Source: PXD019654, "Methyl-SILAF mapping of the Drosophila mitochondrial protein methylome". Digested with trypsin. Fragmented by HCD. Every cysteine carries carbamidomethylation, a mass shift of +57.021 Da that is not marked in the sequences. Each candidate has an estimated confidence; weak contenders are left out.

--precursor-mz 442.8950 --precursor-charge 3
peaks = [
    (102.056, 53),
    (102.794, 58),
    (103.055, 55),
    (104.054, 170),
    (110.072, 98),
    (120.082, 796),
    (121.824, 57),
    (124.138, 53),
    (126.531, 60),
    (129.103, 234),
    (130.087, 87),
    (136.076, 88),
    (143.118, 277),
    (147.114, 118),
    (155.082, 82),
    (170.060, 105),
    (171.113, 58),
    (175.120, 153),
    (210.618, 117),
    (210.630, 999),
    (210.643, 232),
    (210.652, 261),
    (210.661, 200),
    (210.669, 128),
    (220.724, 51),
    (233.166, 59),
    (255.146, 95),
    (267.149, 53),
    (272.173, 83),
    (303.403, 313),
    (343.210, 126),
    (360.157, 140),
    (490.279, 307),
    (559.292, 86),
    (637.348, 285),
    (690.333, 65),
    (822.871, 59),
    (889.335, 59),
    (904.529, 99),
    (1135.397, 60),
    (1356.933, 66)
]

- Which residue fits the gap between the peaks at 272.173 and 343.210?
  The difference is 71.037, which corresponds to alanine (A), residue mass 71.037.

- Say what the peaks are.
  120.08: immonium F
490.28: y(4)
637.35: y(5)
104.05: immonium M
175.12: y(1)
360.16: PDF internal
343.21: y(3)
255.15: y(2)-NH3
559.29: b(5)
272.17: y(2)
690.33: b(6)

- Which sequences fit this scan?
  #1 KAPDFMFFAPR [almost certain]

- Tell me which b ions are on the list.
  b5 and b6.